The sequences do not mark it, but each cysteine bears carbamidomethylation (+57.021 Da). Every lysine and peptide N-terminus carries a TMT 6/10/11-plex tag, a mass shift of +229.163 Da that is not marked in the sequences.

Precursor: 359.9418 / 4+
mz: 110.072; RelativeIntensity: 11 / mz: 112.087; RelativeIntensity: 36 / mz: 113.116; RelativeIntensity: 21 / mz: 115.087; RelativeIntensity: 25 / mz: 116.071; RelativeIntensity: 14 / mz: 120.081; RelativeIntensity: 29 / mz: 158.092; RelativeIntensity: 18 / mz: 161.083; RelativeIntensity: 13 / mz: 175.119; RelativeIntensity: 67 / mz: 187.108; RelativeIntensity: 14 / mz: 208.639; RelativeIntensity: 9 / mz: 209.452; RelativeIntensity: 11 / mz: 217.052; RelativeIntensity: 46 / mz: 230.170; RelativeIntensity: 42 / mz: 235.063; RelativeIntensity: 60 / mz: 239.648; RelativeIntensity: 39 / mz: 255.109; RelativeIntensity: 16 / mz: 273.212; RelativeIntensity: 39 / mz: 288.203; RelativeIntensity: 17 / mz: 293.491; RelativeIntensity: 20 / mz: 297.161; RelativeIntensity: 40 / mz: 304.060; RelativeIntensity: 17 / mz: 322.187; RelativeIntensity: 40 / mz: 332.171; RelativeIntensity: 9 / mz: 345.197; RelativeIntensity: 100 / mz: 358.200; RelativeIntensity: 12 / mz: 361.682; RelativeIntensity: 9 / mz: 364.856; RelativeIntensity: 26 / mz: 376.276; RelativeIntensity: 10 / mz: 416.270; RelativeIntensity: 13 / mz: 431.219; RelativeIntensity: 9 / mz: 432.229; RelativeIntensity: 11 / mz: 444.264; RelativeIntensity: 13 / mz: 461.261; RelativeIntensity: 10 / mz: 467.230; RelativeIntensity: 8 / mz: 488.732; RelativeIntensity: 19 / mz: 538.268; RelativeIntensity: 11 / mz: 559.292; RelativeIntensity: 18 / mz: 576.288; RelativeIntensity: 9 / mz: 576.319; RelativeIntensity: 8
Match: DVDREDRFR, 0.99
Calculated monoisotopic mass: 1435.7371 Da; Intensity explained: 62%; Cleavages seen: 8 of 8; From protein: Eukaryotic translation initiation factor 3 subunit A (EIF3A, Q14152); Stretches of unproven order: none
Fragment annotation: 112.087 -> imm(R-NH3); 120.081 -> imm(F); 158.092 -> y1-NH3; 175.119 -> y1; 230.170 -> tag ion; 239.648 -> y3^2; 293.491 -> y6^3; 297.161 -> y4^2; 322.187 -> y2; 345.197 -> b1; 358.200 -> b4^2; 361.682 -> y5^2; 364.856 -> y8^3; 416.270 -> a2; 431.219 -> y6-NH3^2; 444.264 -> b2; 461.261 -> y3-NH3; 488.732 -> y7-NH3^2; 538.268 -> y8-NH3^2; 559.292 -> b3; 576.288 -> y4-NH3

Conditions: Source species: Homo sapiens. Experimental condition: run type: fraction series; material: cells; fraction: 1. Enzyme used for proteolysis: trypsin. Instrument and fragmentation method: Q Exactive HF, HCD.